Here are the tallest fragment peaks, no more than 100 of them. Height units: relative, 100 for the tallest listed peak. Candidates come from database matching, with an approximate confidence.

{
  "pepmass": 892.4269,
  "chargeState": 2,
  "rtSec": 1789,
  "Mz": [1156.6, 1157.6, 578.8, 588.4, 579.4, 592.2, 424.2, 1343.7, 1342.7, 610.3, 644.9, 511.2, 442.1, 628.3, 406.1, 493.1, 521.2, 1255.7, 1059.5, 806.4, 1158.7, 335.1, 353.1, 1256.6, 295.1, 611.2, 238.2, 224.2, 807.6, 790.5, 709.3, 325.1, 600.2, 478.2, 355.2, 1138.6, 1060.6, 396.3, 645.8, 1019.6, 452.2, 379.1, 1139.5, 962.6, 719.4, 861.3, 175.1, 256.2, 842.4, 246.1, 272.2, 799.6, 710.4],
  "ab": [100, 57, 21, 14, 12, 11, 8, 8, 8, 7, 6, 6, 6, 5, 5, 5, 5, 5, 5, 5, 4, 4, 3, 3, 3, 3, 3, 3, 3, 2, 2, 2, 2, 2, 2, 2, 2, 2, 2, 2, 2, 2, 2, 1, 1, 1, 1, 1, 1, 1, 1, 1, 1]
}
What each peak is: y1 +R 175.1, y2 +P 272.2, y8 790.5, y11 +PTA 1059.5, y12 +P 1156.6, y12^2+ 578.8, y13 +V 1255.7, y14 +S 1342.7, b5 442.1, b7 +SV 628.3, y12-18 1138.6, b4-18 353.1, b5-18 424.2, b6-18 511.2, b7-18 610.3, a3 256.2, a7 600.2, b7-18 M+1 611.2, y11 M+1 1060.6, y12 M+1 1157.6, y13 M+1 1256.6, y14 M+1 1343.7
Putative peptide: EGPSASVPPTASEGSSAPR
Confidence in the match: 0.99
Molecular formula: C73H118N22O30
Theoretical neutral mass: 1782.8384 Da
Precursor error: +0.5 ppm
Matched intensity: 70%
Protein's organism: Mus musculus
Stretches of unproven order: E1-A5, P9-A11, S12-A17

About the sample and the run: Organism(s): Mus musculus. Sample details: strain: Swiss; material: brain synaptic membrane fraction; time: postnatal day 15. The enzyme used for digestion was trypsin. Tandem mass spectra were obtained on Orbitrap Fusion by means of HCD fragmentation. Expect fragment mass errors of up to 0.5 m/z.